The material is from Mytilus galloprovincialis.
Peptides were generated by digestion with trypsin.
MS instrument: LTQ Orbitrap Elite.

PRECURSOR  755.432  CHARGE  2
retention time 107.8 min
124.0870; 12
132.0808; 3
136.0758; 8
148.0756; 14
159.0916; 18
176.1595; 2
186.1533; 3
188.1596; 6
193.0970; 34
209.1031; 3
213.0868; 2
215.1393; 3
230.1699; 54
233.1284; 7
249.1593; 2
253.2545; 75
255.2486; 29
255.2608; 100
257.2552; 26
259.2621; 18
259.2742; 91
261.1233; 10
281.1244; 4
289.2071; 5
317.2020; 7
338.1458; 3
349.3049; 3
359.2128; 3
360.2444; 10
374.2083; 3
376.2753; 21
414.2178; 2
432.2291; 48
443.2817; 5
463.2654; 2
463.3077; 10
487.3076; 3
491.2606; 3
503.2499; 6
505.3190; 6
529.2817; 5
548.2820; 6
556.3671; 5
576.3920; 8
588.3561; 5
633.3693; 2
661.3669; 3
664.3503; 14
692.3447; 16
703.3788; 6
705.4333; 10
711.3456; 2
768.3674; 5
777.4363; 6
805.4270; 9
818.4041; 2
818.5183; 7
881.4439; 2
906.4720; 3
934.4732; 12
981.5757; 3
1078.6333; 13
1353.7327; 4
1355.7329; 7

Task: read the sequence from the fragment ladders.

Converting the precursor at m/z 755.432 (2+) to neutral mass gives 1508.849 Da.

y ions, from the C-terminus, starting at water plus a proton (19.018):
y1 376.2753: +357.2575 = K(+229.16)
y2 463.3077: +87.0324 = S
y3 576.3920: +113.0843 = L/I
y4 705.4333: +129.0413 = E
y5 818.5183: +113.0850 = L/I
y6 981.5757: +163.0574 = Y
y7 1078.6333: +97.0576 = P
Taking the last y ion from MH+ leaves 431.22 = possibly A + M, or D + S, after taking off the terminal +229.16

b series, N-terminal residue first, counted from a proton (1.007):
b1 317.2020: +316.1947 = S with the terminal +229.16
b2 432.2291: +115.0271 = D
b3 529.2817: +97.0526 = P
b4 692.3447: +163.0630 = Y
b5 805.4270: +113.0823 = L/I
b6 934.4732: +129.0462 = E
How far from the last b ion to MH+ minus water? 557.37 = a gap, not read here

With a calculated mass of 1508.849 Da, (+229.16)-SDPYIEISK(+229.16) is the matched peptide. These steps cannot tell L from I.

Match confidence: near certain, 99%
Fragment ions:
| m/z | ion |
|---|---|
| 136.0758 | imm Y |
| 230.1699 | tag ion |
| 289.2071 | a(1) |
| 317.2020 | b(1) |
| 374.2083 | internal PYI |
| 376.2753 | y(1) |
| 414.2178 | b(2)-H2O |
| 432.2291 | b(2) |
| 463.3077 | y(2) |
| 503.2499 | internal PYIE |
| 529.2817 | b(3) |
| 576.3920 | y(3) |
| 664.3503 | a(4) |
| 692.3447 | b(4) |
| 705.4333 | y(4) |
| 777.4363 | a(5) |
| 805.4270 | b(5) |
| 818.5183 | y(5) |
| 906.4720 | a(6) |
| 934.4732 | b(6) |
| 981.5757 | y(6) |
| 1078.6333 | y(7) |